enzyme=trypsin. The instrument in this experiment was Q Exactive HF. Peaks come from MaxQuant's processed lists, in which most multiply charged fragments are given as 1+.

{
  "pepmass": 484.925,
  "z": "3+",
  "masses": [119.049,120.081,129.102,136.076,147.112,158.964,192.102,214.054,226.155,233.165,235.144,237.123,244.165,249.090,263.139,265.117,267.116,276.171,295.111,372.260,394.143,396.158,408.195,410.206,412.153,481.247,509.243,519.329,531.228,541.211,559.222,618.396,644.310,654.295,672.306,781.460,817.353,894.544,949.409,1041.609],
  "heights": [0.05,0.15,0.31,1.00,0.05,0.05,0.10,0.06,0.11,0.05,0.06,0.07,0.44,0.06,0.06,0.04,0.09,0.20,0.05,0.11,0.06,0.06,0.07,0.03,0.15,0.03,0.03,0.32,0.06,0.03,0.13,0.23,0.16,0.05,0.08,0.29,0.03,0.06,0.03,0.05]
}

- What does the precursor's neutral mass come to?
  The m/z less the proton mass (1.00728), all multiplied by 3, is 1451.753 Da.

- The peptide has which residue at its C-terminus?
  Lysine [K].

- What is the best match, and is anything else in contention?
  {"YTM[Oxidation]FIYVFKPK": "99%"}

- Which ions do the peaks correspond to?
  {"y(1)": 147.112, "y(2)": 244.165, "y(3)": 372.260, "y(4)": 519.329, "y(5)": 618.396, "y(6)": 781.460, "y(7)": 894.544, "y(8)": 1041.609, "b(2)": 265.117, "b(3)": 412.153, "b(4)": 559.222, "b(5)": 672.306, "y(1)-H2O": 129.102, "y(2)-H2O": 226.155, "b(3)-H2O": 394.143, "b(4)-H2O": 541.211, "b(5)-H2O": 654.295, "b(6)-H2O": 817.353, "a(2)": 237.123, "a(4)": 531.228, "a(5)": 644.310, "int. YV-CO": 235.144, "int. TM[Oxidation]": 249.090, "int. YV": 263.139, "int. M[Oxidation]F-CO": 267.116, "int. FK": 276.171, "int. M[Oxidation]F": 295.111, "int. TM[Oxidation]F": 396.158, "int. M[Oxidation]FI": 408.195, "int. YVF": 410.206, "int. TM[Oxidation]FI": 509.243, "immonium F": 120.081, "immonium Y": 136.076}

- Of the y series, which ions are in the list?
  y1, y2, y3, y4, y5, y6, y7 and y8.